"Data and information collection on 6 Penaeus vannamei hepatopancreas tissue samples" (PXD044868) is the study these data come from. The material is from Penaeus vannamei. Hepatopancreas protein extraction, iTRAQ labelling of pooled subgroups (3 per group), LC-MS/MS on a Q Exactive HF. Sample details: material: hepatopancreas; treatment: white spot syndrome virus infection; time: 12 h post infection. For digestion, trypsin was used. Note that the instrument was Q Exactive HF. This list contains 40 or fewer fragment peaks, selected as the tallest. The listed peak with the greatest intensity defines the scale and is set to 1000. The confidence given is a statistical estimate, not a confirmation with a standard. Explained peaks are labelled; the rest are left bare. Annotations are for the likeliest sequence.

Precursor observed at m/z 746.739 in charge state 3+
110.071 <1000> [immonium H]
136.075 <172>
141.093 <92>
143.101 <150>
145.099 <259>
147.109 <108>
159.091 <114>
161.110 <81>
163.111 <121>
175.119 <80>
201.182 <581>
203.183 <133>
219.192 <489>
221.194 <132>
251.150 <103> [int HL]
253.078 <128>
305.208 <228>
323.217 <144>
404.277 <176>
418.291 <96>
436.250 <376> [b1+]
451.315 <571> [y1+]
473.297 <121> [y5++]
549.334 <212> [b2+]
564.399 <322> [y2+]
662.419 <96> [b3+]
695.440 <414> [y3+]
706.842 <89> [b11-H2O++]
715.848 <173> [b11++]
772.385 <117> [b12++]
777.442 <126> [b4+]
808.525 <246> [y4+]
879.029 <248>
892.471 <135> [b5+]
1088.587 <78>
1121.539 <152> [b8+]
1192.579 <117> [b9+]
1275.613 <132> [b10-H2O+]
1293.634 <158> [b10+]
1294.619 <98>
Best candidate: (itraq8)-MILDDGGDATHLMLK(itraq8) (confident, 99%)
PTMs: an iTRAQ 8-plex tag on the N-terminus and an iTRAQ 8-plex tag on K15; Matched intensity: 56%; Cleavages seen: 12 of 14; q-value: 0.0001; Species: Penaeus vannamei; Cleavage: one end was not made by the enzyme